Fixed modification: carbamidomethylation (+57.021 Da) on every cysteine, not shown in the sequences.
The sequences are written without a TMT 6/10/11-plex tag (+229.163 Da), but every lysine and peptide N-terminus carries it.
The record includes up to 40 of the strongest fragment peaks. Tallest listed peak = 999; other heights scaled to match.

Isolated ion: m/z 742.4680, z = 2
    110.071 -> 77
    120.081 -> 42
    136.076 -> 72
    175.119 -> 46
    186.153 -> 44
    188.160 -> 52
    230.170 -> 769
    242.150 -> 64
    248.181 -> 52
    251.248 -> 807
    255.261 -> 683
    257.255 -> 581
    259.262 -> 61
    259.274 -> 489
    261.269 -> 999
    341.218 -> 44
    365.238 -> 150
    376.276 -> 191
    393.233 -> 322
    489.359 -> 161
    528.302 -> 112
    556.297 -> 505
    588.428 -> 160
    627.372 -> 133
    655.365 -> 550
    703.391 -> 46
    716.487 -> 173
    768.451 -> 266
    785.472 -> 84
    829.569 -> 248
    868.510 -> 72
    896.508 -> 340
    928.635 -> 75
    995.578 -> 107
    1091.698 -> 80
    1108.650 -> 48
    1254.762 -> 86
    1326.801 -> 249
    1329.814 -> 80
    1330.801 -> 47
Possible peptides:
1. YYVIQVLK - confident
Molecular formula: C67[13C]8H120N12[15N]2O16
Precursor mass error: -0.1 ppm
Matched intensity: 51%
Cleavages seen: 7 of 7
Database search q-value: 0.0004
Protein: Poly [ADP-ribose] polymerase (MGAL_10B072802, A0A8B6CNC1)
Measured neutral mass: 1482.921 Da
Order taken from the database: none
Interpreted peaks:
    110.071 -> 77 (unassigned)
    120.081 -> 42 (unassigned)
    136.076 -> 72 (imm. Y)
    175.119 -> 46 (unassigned)
    186.153 -> 44 (unassigned)
    188.160 -> 52 (unassigned)
    230.170 -> 769 (cleaved tag)
    242.150 -> 64 (internal-IQ)
    248.181 -> 52 (unassigned)
    251.248 -> 807 (unassigned)
    255.261 -> 683 (unassigned)
    257.255 -> 581 (unassigned)
    259.262 -> 61 (unassigned)
    259.274 -> 489 (unassigned)
    261.269 -> 999 (unassigned)
    341.218 -> 44 (internal-VIQ)
    365.238 -> 150 (a1)
    376.276 -> 191 (y1)
    393.233 -> 322 (b1)
    489.359 -> 161 (y2)
    528.302 -> 112 (a2)
    556.297 -> 505 (b2)
    588.428 -> 160 (y3)
    627.372 -> 133 (a3)
    655.365 -> 550 (b3)
    703.391 -> 46 (unassigned)
    716.487 -> 173 (y4)
    768.451 -> 266 (b4)
    785.472 -> 84 (unassigned)
    829.569 -> 248 (y5)
    868.510 -> 72 (a5)
    896.508 -> 340 (b5)
    928.635 -> 75 (y6)
    995.578 -> 107 (b6)
    1091.698 -> 80 (y7)
    1108.650 -> 48 (b7)
    1254.762 -> 86 (unassigned)
    1326.801 -> 249 (unassigned)
    1329.814 -> 80 (unassigned)
    1330.801 -> 47 (unassigned)

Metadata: Taxonomy: Mytilus galloprovincialis. Conditions of this sample: run type: fraction series; material: gills; mixed conditions: control, solvent control (acetone) and TDCPP 10 µg/L at 7 and 28 days; extract: high pH reversed-phase peptide fraction; fraction: fraction 8. Enzymatic digestion was performed using trypsin. Mass spectrometer used: LTQ Orbitrap Elite.